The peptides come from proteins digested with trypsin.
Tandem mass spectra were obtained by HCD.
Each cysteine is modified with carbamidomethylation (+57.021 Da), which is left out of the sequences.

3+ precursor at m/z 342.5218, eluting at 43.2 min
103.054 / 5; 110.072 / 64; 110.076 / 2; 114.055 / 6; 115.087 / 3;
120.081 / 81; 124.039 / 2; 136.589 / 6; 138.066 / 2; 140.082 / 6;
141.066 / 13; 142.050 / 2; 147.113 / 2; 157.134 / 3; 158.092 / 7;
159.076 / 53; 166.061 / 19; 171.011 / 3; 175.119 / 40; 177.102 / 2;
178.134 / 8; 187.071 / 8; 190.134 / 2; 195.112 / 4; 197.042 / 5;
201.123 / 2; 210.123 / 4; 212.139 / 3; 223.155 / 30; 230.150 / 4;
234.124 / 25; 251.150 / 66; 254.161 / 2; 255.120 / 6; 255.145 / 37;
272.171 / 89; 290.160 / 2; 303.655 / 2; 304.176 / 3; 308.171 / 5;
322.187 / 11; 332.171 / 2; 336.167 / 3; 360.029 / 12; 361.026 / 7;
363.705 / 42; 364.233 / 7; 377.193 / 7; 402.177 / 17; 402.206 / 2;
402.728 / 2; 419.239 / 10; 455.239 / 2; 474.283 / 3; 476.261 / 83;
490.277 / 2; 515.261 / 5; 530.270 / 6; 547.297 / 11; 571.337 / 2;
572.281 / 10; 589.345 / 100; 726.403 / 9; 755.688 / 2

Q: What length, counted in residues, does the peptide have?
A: A total of 9 residues.

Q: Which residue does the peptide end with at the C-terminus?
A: Arginine [R].

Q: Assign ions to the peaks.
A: 110.07 = immonium H, 120.08 = immonium F, 136.59 = y2^2, 158.09 = y1-NH3, 159.08 = a2, 175.12 = y1, 187.07 = b2, 210.12 = y3^2, 223.16 = internal-LH-CO, 251.15 = internal-LH, 254.16 = y2-H2O, 255.15 = y2-NH3, 272.17 = y2, 308.17 = internal-HLG, 322.19 = internal-ALH, 363.71 = y6^2, 364.23 = internal-LHL, 419.24 = y3, 455.24 = internal-HLGF, 476.26 = y4, 589.35 = y5, 726.40 = y6

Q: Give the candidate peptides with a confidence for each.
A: DALHLGFPR [high]

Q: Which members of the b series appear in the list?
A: b2.

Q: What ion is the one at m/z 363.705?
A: Assignment for m/z 363.705: y6^2, i.e. the last 6 residues (HLGFPR), charge 2+.